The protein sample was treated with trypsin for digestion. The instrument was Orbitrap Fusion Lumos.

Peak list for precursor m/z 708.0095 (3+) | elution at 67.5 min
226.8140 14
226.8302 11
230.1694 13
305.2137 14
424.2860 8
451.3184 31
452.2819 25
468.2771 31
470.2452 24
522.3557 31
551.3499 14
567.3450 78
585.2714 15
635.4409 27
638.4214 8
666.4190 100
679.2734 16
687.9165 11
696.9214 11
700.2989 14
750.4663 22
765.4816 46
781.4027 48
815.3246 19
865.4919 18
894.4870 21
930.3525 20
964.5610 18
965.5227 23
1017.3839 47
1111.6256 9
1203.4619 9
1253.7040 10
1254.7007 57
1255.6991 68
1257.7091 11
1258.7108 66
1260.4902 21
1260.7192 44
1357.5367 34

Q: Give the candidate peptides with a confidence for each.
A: [TMTpro]-YVVVPGWSDDDDSAHR
ID confidence: confident

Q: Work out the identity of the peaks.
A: {"tag ion": 305.21, "b1": 468.28, "y4": 470.25, "b2": 567.35, "y5": 585.27, "a3": 638.42, "b3": 666.42, "y12^2": 679.27, "y6": 700.30, "b4": 765.48, "y7": 815.32, "y8": 930.35, "y9": 1017.38, "y10": 1203.46, "y11": 1260.49, "y12": 1357.54}
Likely co-fragmented peptide: [TMTpro]-FVDDIAK[TMTpro], charge 2, m/z 708.42; its peaks: y1 451.32, y2 522.36, b2 551.35, y3 635.44, y4 750.47, b4 781.40, y5 865.49, b5 894.49, y6 964.56, b6 965.52